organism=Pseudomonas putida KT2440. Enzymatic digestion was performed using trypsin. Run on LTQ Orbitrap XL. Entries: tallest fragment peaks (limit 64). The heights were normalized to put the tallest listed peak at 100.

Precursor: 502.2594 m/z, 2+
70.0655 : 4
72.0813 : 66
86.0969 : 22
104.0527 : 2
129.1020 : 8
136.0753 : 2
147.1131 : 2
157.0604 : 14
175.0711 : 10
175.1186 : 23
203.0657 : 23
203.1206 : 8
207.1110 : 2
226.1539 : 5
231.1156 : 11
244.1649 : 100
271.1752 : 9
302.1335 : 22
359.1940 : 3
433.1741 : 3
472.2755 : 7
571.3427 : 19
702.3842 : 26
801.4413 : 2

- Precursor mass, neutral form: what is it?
  A neutral mass of 1002.504 Da follows from (m/z − 1.00728) × 2.

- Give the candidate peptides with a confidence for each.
  SDVMVLDPK (0.99)

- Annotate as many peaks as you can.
  70.0655 immonium P, 72.0813 immonium V, 86.0969 immonium L/I, 104.0527 immonium M, 129.1020 y1-H2O+, 147.1131 y1+, 175.0711 a2+, 203.0657 b2+, 203.1206 int(VM-CO), 226.1539 y2-H2O+, 231.1156 int(VM), 244.1649 y2+, 302.1335 b3+, 359.1940 y3+, 433.1741 b4+, 472.2755 y4+, 571.3427 y5+, 702.3842 y6+

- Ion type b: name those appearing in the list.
  b2, b3 and b4.

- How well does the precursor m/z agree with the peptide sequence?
  The theoretical m/z is 502.2601, which gives an error of -1.3 ppm.